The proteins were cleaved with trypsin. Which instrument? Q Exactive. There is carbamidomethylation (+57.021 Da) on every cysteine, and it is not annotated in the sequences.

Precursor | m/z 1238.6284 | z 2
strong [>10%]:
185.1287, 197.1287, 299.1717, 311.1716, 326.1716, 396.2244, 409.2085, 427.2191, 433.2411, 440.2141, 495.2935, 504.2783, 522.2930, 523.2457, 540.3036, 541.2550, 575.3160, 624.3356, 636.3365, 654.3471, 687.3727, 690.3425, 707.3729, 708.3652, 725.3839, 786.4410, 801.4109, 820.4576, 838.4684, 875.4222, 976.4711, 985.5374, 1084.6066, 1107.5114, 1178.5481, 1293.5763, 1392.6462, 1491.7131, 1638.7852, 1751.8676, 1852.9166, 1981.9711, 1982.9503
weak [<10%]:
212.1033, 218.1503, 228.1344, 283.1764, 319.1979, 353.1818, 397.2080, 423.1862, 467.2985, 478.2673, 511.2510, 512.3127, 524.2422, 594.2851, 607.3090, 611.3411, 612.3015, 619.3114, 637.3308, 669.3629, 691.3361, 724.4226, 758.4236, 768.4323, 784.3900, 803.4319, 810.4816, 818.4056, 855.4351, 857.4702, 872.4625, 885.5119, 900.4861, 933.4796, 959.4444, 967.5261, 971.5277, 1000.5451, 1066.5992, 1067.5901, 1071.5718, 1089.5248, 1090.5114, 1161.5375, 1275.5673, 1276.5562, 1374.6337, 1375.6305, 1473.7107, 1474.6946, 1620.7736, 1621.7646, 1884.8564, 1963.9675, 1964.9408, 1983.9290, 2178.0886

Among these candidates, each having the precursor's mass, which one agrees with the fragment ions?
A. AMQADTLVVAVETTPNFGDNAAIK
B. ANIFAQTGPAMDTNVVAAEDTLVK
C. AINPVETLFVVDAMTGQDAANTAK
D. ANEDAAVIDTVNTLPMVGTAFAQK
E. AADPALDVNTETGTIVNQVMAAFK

The answer is C.

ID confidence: near certain, 99%
Fragment assignments: {"185.13": "b2", "197.13": "int(PV)", "212.10": "int(NP)", "218.15": "y2", "228.13": "int(IN)", "299.17": "b3", "311.17": "int(NPV)", "319.20": "y3", "326.17": "int(PVE)", "396.22": "b4", "427.22": "int(PVET)", "433.24": "y4", "440.21": "int(NPVE)", "467.30": "a5", "478.27": "b5-17", "495.29": "b5", "504.28": "y5", "540.30": "int(PVETL)", "575.32": "y6", "607.31": "b6-17", "624.34": "b6", "687.37": "int(PVETLF)", "690.34": "y7", "691.34": "y7+i", "707.37": "b7-18", "708.37": "b7-18+i", "725.38": "b7", "810.48": "a8", "818.41": "y8", "820.46": "b8-18", "838.47": "b8", "875.42": "y9", "959.44": "y10-17", "967.53": "b9-18", "976.47": "y10", "985.54": "b9", "1066.60": "b10-18", "1067.59": "b10-18+i", "1084.61": "b10", "1107.51": "y11", "1178.55": "y12", "1275.57": "y13-18", "1276.56": "y13-17", "1293.58": "y13", "1374.63": "y14-18", "1375.63": "y14-17", "1392.65": "y14", "1473.71": "y15-18", "1474.69": "y15-17", "1491.71": "y15", "1620.77": "y16-18", "1621.76": "y16-17", "1638.79": "y16", "1751.87": "y17", "1852.92": "y18", "1964.94": "y19-17", "1981.97": "y19", "1982.95": "y19+i", "1983.93": "y19+2i", "2178.09": "y21"}